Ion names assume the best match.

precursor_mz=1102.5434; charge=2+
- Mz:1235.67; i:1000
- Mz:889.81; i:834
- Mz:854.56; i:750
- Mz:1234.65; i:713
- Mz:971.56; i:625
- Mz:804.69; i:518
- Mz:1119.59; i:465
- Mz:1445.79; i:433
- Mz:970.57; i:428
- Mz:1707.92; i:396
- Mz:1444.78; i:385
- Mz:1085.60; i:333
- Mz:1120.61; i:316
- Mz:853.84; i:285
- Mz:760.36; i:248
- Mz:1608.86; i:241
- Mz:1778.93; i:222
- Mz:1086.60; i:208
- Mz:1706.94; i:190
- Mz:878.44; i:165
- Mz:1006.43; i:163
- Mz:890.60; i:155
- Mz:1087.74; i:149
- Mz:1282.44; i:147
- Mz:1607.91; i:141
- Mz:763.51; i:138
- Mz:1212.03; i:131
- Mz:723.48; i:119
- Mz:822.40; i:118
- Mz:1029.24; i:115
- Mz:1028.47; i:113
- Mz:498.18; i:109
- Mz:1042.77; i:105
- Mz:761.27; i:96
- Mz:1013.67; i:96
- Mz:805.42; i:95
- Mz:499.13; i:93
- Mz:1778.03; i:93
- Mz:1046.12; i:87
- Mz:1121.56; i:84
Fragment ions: 498.18 -> y4, 760.36 -> y6, 970.57 -> y8, 1085.60 -> y9, 763.51 -> b5, 878.44 -> b6, 1006.43 -> b7, 1119.59 -> b8, 1234.65 -> b9, 1444.78 -> b11, 1607.91 -> b12, 1706.94 -> b13, 1778.03 -> b14, 1608.86 -> y14-NH3, 761.27 -> y6 M+1, 1086.60 -> y9 M+1, 1120.61 -> b8 M+1, 1445.79 -> b11 M+1
Match: (tmt)-DSFLADQLDPIYVAYNM (99%)
Mods: a TMT 6/10/11-plex tag on the N-terminus
Monoisotopic mass: 2203.0710 Da
Explained intensity: 44%
Bonds covered: 9 of 16
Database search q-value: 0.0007
Organism: Homo sapiens
Neutral mass: 2203.072 Da
Order taken from the database: D1-A5, P10-I11, Y15-M17

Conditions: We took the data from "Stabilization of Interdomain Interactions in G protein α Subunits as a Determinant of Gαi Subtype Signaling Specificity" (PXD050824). The material is from Homo sapiens. Enzyme: trypsin. The instrument was Orbitrap Fusion, and the fragmentation method was CID. MS2 resolution: low (0.5 m/z tolerance).